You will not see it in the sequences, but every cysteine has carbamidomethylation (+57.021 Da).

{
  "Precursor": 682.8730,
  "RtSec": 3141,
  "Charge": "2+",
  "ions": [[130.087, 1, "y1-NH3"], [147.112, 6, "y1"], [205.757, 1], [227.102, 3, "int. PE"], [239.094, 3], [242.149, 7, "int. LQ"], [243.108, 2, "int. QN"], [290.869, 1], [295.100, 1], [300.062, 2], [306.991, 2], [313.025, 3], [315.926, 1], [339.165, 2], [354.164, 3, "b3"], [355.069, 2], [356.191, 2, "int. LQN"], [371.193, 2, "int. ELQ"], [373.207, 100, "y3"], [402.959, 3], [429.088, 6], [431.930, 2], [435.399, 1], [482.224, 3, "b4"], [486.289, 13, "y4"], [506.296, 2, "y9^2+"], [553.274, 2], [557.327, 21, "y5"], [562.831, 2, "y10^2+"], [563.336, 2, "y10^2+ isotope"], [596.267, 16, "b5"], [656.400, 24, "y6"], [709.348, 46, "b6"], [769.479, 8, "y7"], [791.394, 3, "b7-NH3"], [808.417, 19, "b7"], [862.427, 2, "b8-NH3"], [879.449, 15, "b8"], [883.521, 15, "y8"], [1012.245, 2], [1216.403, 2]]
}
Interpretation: [Gln->pyro-Glu]-QELQNLVAIPEK (firm)
Molecular formula: C61H101N15O20; Error: -2.4 ppm; Order not shown by the fragments: Q1-E2, P10-E11

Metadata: Sample organism: Homo sapiens. Digestion of the proteins employed trypsin. The spectra were recorded with HCD fragmentation.